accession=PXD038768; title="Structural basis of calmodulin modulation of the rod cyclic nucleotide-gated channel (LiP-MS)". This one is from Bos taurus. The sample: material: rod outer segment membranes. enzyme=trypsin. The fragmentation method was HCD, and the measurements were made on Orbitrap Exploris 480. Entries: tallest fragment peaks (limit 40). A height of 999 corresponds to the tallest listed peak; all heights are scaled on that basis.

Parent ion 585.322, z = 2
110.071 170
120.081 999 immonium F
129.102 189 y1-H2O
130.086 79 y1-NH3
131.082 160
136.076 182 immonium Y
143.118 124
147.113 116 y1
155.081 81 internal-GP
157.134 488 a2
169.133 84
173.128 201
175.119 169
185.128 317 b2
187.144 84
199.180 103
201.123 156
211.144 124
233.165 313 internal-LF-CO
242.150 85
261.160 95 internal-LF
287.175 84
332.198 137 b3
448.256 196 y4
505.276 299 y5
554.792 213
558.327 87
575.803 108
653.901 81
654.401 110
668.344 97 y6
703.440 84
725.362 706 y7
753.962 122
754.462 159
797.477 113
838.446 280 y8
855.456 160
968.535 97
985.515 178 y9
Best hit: ALFIGYGPGFK [near certain, 99%]
Calculated mass: 1168.6281 Da
Bond coverage: 7 of 10
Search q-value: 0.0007
Protein: Ectonucleotide pyrophosphatase/phosphodiesterase family member 1 (ENPP1, F1MNS5)
Organism: Bos taurus
Cleavage: one end was not made by the enzyme